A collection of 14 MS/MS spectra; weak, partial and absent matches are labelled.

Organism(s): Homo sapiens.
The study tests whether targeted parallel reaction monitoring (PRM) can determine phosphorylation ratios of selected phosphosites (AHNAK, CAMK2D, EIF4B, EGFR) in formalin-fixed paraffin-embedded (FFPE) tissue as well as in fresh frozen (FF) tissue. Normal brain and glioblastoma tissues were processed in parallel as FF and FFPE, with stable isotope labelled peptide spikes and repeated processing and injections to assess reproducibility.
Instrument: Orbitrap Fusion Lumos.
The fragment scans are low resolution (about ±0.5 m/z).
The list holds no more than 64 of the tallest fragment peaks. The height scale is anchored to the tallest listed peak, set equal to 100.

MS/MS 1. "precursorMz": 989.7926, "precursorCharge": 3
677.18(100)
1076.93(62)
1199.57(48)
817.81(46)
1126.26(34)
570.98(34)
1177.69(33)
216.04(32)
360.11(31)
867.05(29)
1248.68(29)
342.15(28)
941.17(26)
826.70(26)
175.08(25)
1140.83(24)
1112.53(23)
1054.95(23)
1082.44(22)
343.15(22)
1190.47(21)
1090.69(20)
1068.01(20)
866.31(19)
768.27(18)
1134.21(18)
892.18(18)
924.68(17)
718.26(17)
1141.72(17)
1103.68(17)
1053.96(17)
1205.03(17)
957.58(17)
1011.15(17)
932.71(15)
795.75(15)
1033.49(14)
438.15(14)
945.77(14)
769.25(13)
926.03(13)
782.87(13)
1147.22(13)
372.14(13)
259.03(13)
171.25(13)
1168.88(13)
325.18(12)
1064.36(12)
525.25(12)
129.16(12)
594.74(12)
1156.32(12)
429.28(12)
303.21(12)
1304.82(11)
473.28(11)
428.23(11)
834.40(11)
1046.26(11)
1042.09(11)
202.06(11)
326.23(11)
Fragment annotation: y1 +R 175.08, y8 924.68, y10++ +SE 570.98, y12++ +PD 677.18, y14++ +TT[Phospho] 817.81, y15++ +P 866.31, y19++ 1053.96, y20++ +G 1082.44, y23++ +SAS 1205.03, y25++ +IS 1304.82, b2 +TN 216.04, b3 +S 303.21, b4 +G 360.11, b5 +I 473.28, b8 +SSA 718.26, b25++ 1248.68, y21-H3PO4++ 1076.93, b4-H2O 342.15, b25-H3PO4++ 1199.57, a10 834.40
Possible sequences:
1. TNSGISSASGGSTEPTT[Phospho]PDSERPAQALLR (0.35)
2. TNSGISSAS[Phospho]GGSTEPTTPDSERPAQALLR (0.30)
3. TNSGISSASGGS[Phospho]TEPTTPDSERPAQALLR (0.10)
4. TNSGISSASGGSTEPT[Phospho]TPDSERPAQALLR (0.10)

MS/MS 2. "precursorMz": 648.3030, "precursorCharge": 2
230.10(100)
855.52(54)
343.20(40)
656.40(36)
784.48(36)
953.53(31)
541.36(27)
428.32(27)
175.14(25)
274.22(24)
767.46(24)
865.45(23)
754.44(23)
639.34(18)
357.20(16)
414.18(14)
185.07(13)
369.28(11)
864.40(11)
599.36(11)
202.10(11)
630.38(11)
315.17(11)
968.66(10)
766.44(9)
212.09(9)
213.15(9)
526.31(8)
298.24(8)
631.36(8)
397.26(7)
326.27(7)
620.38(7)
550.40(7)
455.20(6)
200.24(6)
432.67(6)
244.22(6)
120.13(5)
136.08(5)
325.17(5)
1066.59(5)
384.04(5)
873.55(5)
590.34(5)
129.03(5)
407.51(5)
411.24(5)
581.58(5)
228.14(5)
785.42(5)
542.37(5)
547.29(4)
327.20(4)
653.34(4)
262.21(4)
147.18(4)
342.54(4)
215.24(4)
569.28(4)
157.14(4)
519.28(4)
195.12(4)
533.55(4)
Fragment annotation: y1 +R 175.14, y2 +V 274.22, y3 +T[Phospho] 455.20, y4 +A 526.31, y6 +DL 754.44, y8 +AQ 953.53, y9 +L 1066.59, b2 +DN 230.10, b3 +L 343.20, b4 +A 414.18, y1-H2O 157.14, y3-H3PO4 357.20, y4-H3PO4 428.32, y5-H3PO4 541.36, y6-H3PO4 656.40, y7-H3PO4 784.48, y7-H2O 864.40, y7-NH3 865.45, y8-H3PO4 855.52, y9-H3PO4 968.66, b2-H2O 212.09, b3-H2O 325.17, b3-NH3 326.27, b4-NH3 397.26, a2 202.10, a3 315.17, precursor-H3PO4++ 599.36, y7-H3PO4 13C 785.42
Possible sequences:
1. DNLAQDLAT[Phospho]VR (0.99)

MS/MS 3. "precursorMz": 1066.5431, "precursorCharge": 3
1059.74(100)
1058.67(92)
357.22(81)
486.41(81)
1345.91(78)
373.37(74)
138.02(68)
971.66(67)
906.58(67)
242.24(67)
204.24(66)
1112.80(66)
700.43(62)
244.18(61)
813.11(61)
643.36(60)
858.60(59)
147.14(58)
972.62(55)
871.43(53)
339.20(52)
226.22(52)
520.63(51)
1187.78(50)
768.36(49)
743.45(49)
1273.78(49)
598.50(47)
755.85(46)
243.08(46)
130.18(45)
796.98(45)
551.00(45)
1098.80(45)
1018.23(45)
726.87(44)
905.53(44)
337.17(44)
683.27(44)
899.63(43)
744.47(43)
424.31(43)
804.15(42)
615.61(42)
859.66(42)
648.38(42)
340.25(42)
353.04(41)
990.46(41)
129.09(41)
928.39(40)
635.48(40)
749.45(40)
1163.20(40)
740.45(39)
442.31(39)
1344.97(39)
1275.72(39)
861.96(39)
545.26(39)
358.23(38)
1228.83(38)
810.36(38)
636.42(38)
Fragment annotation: y1 +K 147.14, y3 +LL 373.37, y4 +I 486.41, y5 +E 615.61, y6 +Q 743.45, y7 +D 858.60, y8 +L 971.66, y9 +S 1058.67, y11 +SQ 1273.78, b2 +LQ 242.24, b6 749.45, b9++ +SS[Phospho]P 551.00, b11++ +QG 643.36, b8-H3PO4 905.53, y7 13C 859.66
Possible sequences:
1. LQEQHLSS[Phospho]PQGVQLDIASQSLDQEILLK (0.75)
2. LQEQHLS[Phospho]SPQGVQLDIASQSLDQEILLK (0.20)

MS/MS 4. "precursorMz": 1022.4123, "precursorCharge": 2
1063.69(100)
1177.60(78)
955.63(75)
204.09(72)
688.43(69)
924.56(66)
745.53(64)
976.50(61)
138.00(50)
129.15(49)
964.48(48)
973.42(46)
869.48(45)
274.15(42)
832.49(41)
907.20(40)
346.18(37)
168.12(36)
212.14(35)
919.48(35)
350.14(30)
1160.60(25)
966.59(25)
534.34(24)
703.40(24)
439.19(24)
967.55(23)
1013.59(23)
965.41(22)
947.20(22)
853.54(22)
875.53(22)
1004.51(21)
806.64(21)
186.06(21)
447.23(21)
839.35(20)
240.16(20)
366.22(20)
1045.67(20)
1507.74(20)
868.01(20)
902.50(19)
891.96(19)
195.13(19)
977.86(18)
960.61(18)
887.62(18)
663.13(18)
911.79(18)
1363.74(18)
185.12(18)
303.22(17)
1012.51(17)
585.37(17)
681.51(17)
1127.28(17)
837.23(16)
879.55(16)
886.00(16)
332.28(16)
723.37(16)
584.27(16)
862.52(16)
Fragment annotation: y3 +GNR 346.18, y4 +T 447.23, y5 +S 534.34, y7 +PG 688.43, y8 +G 745.53, y9 +S 832.49, y10 +S 919.48, y11 +G 976.50, y12 +S 1063.69, y13 +N 1177.60, y14 +W 1363.74, y16 +GS 1507.74, b2 +NP 212.14, y10-NH3 902.50, y13-NH3 1160.60, y19-H3PO4++ 868.01, b2-NH3 195.13, b5-H3PO4 439.19, b9-NH3 964.48, a8 839.35, precursor-H3PO4++ 973.42, precursor-H2O++ 1013.59, b9-NH3 13C 965.41
Possible sequences:
1. NPS[Phospho]SAGSWNSGSSGPGSTGNR (0.55)
2. NPSS[Phospho]AGSWNSGSSGPGSTGNR (0.40)

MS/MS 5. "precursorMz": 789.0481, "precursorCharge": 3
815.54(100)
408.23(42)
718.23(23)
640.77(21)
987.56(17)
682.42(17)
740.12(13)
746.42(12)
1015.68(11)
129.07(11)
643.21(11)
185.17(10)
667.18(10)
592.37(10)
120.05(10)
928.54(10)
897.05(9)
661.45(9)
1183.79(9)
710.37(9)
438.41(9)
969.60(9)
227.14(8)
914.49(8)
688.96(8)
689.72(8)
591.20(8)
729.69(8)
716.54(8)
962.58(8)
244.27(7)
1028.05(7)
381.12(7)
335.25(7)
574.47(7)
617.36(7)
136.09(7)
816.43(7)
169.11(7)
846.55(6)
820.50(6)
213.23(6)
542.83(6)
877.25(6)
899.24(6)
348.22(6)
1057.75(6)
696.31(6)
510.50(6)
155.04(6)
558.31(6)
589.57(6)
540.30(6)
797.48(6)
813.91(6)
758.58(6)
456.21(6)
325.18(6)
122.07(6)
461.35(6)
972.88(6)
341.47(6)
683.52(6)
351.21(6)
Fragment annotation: y4 461.35, y5 +L 574.47, y6 +S 661.45, y8 +PG 815.54, y8++ 408.23, y9 +L 928.54, y10 +S 1015.68, y12 +PA 1183.79, b9 746.42, y8-H2O 797.48, y14-H3PO4++ 682.42, y15-H3PO4++ 718.23, y18-H3PO4++ 846.55, b2-H2O 155.04, b7-H2O 558.31, b13-H3PO4++ 542.83, b16-H2O++ 710.37, y20-H2O++ or b12-H3PO4 987.56, y8 13C 816.43
Possible sequences:
1. GDGGSTTGLSAT[Phospho]PPASLPGSLTNVK (0.90)
2. GDGGSTTGLS[Phospho]ATPPASLPGSLTNVK (0.05)

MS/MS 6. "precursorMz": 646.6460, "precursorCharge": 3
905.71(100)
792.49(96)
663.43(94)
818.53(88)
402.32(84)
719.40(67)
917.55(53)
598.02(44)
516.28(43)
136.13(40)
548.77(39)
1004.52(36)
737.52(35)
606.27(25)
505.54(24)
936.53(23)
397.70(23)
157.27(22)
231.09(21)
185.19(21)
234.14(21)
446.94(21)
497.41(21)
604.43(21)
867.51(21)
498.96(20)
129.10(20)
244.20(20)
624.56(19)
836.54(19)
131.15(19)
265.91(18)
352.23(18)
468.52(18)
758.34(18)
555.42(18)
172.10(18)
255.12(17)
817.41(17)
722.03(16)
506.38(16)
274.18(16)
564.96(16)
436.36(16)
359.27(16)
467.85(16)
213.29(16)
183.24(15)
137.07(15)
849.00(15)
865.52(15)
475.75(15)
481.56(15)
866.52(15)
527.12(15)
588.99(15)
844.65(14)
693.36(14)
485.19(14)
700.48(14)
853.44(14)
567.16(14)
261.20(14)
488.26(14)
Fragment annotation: y2 +SK 234.14, y4 +PA 402.32, y5 +N 516.28, y6 +F 663.43, y7 +E 792.49, y8 +L 905.71, y9 +V 1004.52, b2 +SS[Phospho] 255.12, b3 +P 352.23, b9++ 467.85, b2-H3PO4 157.27, b5-H2O 488.26, b8-H3PO4 737.52, b9-H3PO4 836.54, b11-H2O++ 564.96, b15++ or b8-H2O 817.41
Possible sequences:
1. SS[Phospho]PGPDTLVVLEFNPASK (0.70)
2. S[Phospho]SPGPDTLVVLEFNPASK (0.25)

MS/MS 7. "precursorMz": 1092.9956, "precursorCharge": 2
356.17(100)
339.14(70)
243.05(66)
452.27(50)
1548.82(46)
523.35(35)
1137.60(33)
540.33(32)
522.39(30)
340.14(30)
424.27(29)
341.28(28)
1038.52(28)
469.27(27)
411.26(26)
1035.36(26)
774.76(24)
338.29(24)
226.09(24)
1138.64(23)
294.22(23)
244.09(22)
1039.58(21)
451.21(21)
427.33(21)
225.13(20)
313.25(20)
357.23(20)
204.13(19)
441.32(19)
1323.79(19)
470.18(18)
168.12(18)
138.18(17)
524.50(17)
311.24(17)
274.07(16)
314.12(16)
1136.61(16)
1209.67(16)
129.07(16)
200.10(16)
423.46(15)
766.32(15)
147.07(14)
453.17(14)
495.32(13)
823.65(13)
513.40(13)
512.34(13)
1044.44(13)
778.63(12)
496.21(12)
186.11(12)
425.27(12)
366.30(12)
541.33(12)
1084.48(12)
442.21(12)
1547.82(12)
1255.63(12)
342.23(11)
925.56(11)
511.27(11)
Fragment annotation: y1 +K 147.07, y2 +F 294.22, y4 +ND 523.35, y13 1548.82, y14++ +P 823.65, b2 +QN 243.05, b3 +L 356.17, b4 +L 469.27, b5 +A 540.33, b11 1136.61, y1-H2O 129.07, y9-H3PO4 1038.52, y10-H3PO4 1137.60, y14-H3PO4 1547.82, b2-H2O 225.13, b2-NH3 226.09, b3-H2O 338.29, b3-NH3 339.14, b4-H2O 451.21, b4-NH3 452.27, b5-H2O 522.39, a4 441.32, a5 512.34, y13++ or y14-H3PO4++ 774.76, b3 13C 357.23, b4-NH3 13C 453.17, b5 13C 541.33, y9-H3PO4 13C 1039.58, y10-H3PO4 13C 1138.64
Possible sequences:
1. QNLLAPQNAVSSEET[Phospho]NDFK (0.60)
2. QNLLAPQNAVS[Phospho]SEETNDFK (0.20)
3. QNLLAPQNAVSS[Phospho]EETNDFK (0.20)

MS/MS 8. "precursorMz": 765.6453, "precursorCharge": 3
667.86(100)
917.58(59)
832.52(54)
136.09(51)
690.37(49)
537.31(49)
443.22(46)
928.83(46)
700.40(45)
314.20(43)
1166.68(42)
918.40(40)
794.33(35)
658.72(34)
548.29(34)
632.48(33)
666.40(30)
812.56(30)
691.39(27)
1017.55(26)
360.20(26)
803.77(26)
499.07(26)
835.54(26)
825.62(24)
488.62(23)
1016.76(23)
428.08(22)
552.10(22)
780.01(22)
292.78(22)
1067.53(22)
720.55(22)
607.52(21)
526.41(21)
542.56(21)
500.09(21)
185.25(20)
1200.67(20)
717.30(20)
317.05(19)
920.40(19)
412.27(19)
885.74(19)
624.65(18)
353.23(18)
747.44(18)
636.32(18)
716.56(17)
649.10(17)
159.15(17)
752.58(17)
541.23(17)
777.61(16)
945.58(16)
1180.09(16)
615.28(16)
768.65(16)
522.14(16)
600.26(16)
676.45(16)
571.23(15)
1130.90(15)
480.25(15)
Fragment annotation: no assignments
Possible sequences: no reliable match

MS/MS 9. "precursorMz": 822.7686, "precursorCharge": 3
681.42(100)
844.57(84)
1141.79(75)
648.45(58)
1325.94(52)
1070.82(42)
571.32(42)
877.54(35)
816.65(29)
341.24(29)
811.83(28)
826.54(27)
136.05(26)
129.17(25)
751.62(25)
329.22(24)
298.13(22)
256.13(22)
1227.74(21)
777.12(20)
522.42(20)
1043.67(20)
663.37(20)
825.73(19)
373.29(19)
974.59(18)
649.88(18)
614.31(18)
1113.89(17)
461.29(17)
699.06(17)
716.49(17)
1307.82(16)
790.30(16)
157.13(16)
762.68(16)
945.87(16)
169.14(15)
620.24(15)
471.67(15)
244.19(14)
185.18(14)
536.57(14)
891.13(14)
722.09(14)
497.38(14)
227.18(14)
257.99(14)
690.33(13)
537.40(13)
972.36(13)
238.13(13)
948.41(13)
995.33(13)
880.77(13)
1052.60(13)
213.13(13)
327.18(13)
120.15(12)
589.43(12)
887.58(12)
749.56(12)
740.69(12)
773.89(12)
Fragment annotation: y3 +PGR 329.22, y5 +PA 497.38, y7 +PS 681.42, y7++ 341.24, y9 +PV 877.54, y14++ 699.06, y16++ +PE 811.83, b6 648.45, b7++ +P 373.29, b10 +VPE 1070.82, b11 +A 1141.79, b11++ 571.32, b12++ +P 620.24, y1-H2O 157.13, y13-H3PO4 1227.74, y14-H3PO4++ 649.88, b8-H2O 826.54, b10-H2O 1052.60, b13-H3PO4 1307.82, a1 129.17, y13++ or y7-H2O 663.37, precursor-H3PO4+++ 790.30
Possible sequences:
1. RPLPALPVPEAPS[Phospho]PSPVPSPAPGR (0.90)
2. RPLPALPVPEAPSPS[Phospho]PVPSPAPGR (0.10)

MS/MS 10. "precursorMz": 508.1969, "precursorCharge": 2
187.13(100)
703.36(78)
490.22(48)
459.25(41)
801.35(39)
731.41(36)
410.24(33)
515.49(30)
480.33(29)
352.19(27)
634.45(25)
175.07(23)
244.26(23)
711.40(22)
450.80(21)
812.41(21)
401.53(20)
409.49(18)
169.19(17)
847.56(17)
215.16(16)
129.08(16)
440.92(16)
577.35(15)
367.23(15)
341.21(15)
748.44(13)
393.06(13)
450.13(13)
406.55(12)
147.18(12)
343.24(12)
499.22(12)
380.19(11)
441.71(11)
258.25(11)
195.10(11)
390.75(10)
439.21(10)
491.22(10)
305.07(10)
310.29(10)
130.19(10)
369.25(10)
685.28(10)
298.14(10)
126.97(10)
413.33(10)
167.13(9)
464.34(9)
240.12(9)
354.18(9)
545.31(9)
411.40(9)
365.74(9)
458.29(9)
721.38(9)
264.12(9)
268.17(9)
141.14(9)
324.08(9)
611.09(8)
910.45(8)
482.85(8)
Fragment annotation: y1 +R 175.07, y3 +WE 490.22, y4 +S 577.35, y5 +G 634.45, y6 +S[Phospho] 801.35, y7++ +V 450.80, b2 +DV 215.16, b4 +S[Phospho]G 439.21, y6-H3PO4 703.36, b4-H3PO4 341.21, a2 187.13, a3 354.18, precursor-H3PO4++ 459.25, precursor-H2O++ 499.22, y3 13C 491.22
Possible sequences:
1. DVS[Phospho]GSWER (0.99)

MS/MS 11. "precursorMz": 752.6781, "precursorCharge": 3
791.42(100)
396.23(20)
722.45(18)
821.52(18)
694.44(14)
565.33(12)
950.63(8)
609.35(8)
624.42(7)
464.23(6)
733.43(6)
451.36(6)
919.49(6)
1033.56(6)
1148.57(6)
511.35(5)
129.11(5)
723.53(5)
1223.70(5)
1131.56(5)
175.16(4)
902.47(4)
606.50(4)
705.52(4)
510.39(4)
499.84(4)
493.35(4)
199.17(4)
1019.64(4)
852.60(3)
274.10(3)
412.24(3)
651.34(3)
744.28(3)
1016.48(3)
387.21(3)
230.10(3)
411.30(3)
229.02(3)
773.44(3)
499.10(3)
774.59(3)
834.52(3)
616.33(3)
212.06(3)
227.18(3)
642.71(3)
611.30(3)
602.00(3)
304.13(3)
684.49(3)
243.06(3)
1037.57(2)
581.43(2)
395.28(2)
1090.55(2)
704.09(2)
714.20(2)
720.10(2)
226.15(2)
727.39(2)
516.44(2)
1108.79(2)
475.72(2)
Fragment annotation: y1 +R 175.16, y3 +C[Carbamidomethyl]E 464.23, y4 +T 565.33, y6 +PE 791.42, y6++ 396.23, y7 +Q 919.49, y8 +N 1033.56, y9 +D 1148.57, b3++ +KTS[Phospho] 199.17, b5 +LV 609.35, b6 +I 722.45, b7 +V 821.52, b7++ 411.30, b8 +E 950.63, b9 +S 1037.57, b10 +A 1108.79, b11 +D 1223.70, y7-NH3 902.47, y8-NH3 1016.48, y9-NH3 1131.56, b4-H3PO4 412.24, b6-H3PO4 624.42, b8-H3PO4 852.60, b9-H2O 1019.64, b13-H3PO4++ 684.49, a5 581.43, y5 or a6 694.44
Possible sequences:
1. KTS[Phospho]LVIVESADNQPETC[Carbamidomethyl]ER (0.90)
2. KT[Phospho]SLVIVESADNQPETC[Carbamidomethyl]ER (0.10)

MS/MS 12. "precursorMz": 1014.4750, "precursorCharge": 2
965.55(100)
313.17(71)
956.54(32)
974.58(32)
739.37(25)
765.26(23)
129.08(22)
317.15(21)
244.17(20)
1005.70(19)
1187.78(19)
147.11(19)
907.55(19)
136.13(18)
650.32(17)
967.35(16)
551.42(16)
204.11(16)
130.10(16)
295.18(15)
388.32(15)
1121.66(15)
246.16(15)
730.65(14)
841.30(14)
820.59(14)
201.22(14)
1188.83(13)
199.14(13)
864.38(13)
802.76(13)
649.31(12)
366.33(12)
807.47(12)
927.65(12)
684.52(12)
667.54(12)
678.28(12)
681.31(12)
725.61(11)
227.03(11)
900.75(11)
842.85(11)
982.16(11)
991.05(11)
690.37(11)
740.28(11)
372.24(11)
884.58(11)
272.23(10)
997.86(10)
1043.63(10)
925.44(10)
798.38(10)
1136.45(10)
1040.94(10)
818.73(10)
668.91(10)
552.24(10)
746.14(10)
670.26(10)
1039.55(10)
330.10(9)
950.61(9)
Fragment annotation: y1 +K 147.11, y2 +V 246.16, y3 +A 317.15, y4 +A 388.32, y5 +Y 551.42, y8 +ENL 907.55, y13++ 725.61, b2 +RS 244.17, b6 650.32, b7 +D 765.26, b8 +V 864.38, b10 +QE 1121.66, b2-NH3 227.03, b3-H3PO4 313.17, b7-H3PO4 667.54, b9-H2O 974.58, a1 or y1-H2O 129.08, precursor-H3PO4++ 965.55, precursor-H2O++ 1005.70, Y immonium 136.13
Possible sequences:
1. RSS[Phospho]PAADVQEENLYAAVK (0.95)

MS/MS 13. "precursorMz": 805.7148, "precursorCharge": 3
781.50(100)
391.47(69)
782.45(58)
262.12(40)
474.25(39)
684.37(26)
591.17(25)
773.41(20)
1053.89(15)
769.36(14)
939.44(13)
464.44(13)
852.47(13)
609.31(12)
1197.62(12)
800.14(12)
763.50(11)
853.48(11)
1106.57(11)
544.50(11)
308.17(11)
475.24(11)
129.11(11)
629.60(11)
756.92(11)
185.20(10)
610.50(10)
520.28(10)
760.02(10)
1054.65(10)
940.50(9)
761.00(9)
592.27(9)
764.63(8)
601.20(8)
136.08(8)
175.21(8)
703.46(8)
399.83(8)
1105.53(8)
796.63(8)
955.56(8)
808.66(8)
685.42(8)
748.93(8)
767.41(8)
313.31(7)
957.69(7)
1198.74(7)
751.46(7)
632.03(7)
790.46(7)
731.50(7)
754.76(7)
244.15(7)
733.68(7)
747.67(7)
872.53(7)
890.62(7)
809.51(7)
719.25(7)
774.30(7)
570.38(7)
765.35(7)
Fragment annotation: y1 +R 175.21, y2 +S 262.12, y4 +PD 474.25, y6 +PI 684.37, y7 +P 781.50, y7++ 391.47, y8 +A 852.47, y9 +S 939.44, y12 +GSN 1197.62, b5 609.31, b11 1105.53, y5-NH3 570.38, b3-H3PO4 313.31, b16-H3PO4++ 733.68, b17-H3PO4++ 769.36, y16++ or y7-H2O 763.50, y4 13C 475.24, y6 13C 685.42, y9 13C 940.50, y12 13C 1198.74
Possible sequences:
1. SRS[Phospho]PTPPSSAGLGSNSAPPIPDSR (0.80)
2. S[Phospho]RSPTPPSSAGLGSNSAPPIPDSR (0.10)
3. SRSPT[Phospho]PPSSAGLGSNSAPPIPDSR (0.05)

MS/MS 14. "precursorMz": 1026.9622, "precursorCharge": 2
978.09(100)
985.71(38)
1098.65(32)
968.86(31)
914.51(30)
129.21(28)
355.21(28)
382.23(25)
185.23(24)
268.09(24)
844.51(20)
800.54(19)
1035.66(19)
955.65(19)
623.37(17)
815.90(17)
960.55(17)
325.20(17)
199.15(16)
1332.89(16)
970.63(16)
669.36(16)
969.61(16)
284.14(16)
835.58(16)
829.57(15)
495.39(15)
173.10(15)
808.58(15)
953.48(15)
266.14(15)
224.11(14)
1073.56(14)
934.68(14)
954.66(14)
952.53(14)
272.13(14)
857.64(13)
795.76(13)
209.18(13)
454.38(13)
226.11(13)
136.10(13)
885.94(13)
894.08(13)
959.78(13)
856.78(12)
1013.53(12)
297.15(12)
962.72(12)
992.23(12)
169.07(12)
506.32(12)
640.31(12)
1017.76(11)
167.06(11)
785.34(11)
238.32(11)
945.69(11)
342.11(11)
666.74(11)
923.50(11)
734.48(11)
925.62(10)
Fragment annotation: y2 +HK 284.14, y3 +A 355.21, y4 +V 454.38, y7 +GGT 669.36, y8 +M 800.54, y9 +N 914.51, y10 +A 985.71, y11 +L 1098.65, y13 +SF 1332.89, y17++ 844.51, b2 +SP 185.23, b8 808.58, b9 +F 955.65, y1-H2O 129.21, b2-H2O 167.06, b3-H3PO4 268.09, b4-H3PO4 325.20, b7-H3PO4 623.37, b9-H3PO4 857.64, b10-H3PO4 970.63, precursor-H3PO4++ 978.09
Possible sequences:
1. SPT[Phospho]GPSNSFLANMGGTVAHK (0.75)
2. S[Phospho]PTGPSNSFLANMGGTVAHK (0.15)
3. SPTGPS[Phospho]NSFLANMGGTVAHK (0.05)